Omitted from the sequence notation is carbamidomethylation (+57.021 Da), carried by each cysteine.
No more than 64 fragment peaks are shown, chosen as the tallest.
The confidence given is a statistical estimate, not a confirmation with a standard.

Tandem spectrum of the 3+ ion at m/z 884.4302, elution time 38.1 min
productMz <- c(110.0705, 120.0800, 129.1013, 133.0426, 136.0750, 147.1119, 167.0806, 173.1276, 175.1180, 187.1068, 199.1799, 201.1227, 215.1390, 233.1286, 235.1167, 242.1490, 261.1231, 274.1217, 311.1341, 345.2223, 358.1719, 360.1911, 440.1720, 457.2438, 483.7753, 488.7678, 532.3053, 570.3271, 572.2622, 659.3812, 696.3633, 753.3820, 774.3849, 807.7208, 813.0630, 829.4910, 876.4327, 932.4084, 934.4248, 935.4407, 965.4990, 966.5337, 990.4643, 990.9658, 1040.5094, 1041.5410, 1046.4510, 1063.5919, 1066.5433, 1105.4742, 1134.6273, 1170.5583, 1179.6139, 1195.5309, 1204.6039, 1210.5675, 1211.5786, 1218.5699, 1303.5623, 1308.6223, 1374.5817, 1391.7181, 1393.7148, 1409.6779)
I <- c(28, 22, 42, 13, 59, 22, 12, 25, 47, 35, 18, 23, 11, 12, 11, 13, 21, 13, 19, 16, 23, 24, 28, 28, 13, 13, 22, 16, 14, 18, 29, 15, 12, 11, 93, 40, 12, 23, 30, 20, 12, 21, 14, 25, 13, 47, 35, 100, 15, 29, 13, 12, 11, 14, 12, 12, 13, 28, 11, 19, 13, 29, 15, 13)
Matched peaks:
- 175.1180: y1
- 345.2223: y3
- 659.3812: y6
- 829.4910: y8
- 966.5337: y9
- 483.7753: y9++
- 1063.5919: y10
- 532.3053: y10++
- 1134.6273: y11
- 1391.7181: y13
- 696.3633: y13++
- 753.3820: y14++
- 934.4248: y17++
- 990.9658: y18++
- 1040.5094: y19++
- 1170.5583: y21++
- 813.0630: y22+++
- 572.2622: b5
- 1210.5675: y22-NH3++
- 187.1068: a2
- 173.1276: internal TV-CO
- 201.1227: internal TV
- 233.1286: internal PY-CO
- 235.1167: internal PH
- 261.1231: internal PY
- 274.1217: internal IC
- 358.1719: internal PPY
- 360.1911: internal PYV
- 457.2438: internal VPPY
- 570.3271: internal PPYVI
- 110.0705: imm. H
- 133.0426: imm. C(cam)
- 136.0750: imm. Y
Ranking:
1. DVPPYVICSDNPCAPHGLNTVGLR, firm
Modified residues: only the fixed ones
Theoretical neutral mass: 2650.2632 Da
Backbone bonds with an ion: 14 of 23
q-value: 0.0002
Neutral mass: 2650.269 Da
Stretches of unproven order: D1-V2, P4-Y5, C8-D10, P12-C13, G17-L18, N19-V21, G22-L23

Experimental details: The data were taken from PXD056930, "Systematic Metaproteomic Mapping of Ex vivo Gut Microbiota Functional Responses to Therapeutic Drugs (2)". Conditions of this sample: organism: human gut metagenome; material: feces (ex vivo cultured gut microbiota). The peptides result from digestion with trypsin. Instrument used: Orbitrap Exploris 480. Fragmentation used: HCD.